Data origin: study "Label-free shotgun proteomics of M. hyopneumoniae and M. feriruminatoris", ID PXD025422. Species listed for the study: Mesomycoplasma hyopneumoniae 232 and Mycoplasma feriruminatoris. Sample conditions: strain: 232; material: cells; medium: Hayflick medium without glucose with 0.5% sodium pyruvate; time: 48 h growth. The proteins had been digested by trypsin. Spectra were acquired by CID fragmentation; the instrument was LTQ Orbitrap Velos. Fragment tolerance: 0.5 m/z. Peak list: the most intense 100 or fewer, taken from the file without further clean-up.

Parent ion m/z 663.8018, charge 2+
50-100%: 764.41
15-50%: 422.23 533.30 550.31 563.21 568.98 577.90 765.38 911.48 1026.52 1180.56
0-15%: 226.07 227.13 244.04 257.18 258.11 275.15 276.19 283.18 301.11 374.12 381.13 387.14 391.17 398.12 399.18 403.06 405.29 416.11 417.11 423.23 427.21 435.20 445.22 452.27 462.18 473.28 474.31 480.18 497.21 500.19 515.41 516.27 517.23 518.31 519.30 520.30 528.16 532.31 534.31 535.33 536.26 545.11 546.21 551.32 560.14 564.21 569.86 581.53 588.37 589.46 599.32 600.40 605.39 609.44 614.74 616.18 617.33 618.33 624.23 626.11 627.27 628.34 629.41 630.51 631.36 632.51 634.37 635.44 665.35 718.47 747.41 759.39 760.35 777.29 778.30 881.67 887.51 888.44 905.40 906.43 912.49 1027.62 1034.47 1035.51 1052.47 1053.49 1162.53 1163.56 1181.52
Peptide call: GDQDFVDQFQK, 0.98
Mods: none; Calculated mass: 1325.5888 Da; Bonds covered: 8 of 10; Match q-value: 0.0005; Protein's organism: Mesomycoplasma hyopneumoniae; Observed mass: 1325.589 Da
What each peak is: 764.41: y6 | 911.48: y7 | 563.21: b5 | 550.31: y4 | 568.98: y9-H2O^2+ | 422.23: y3 | 765.38: y6 isotope | 1026.52: y8 | 577.90: y9^2+ | 1180.56: b10 | 533.30: y4-NH3 | 416.11: b4 | 912.49: y7 isotope | 905.40: b8 | 777.29: b7 | 1181.52: b10 isotope | 747.41: y6-NH3 | 1027.62: y8 isotope | 532.31: y4-H2O | 551.32: y4 isotope | 564.21: b5 isotope | 1052.47: b9 | 275.15: y2 | 398.12: b4-H2O | 534.31: y4-NH3 isotope | 1163.56: b10-NH3 | 1162.53: b10-H2O | 759.39: b7-H2O | 423.23: y3 isotope | 906.43: b8 isotope | 778.30: b7 isotope | 301.11: b3 | 1034.47: b9-H2O | 257.18: y2-H2O | 283.18: b3-H2O | 417.11: b4 isotope | 1053.49: b9 isotope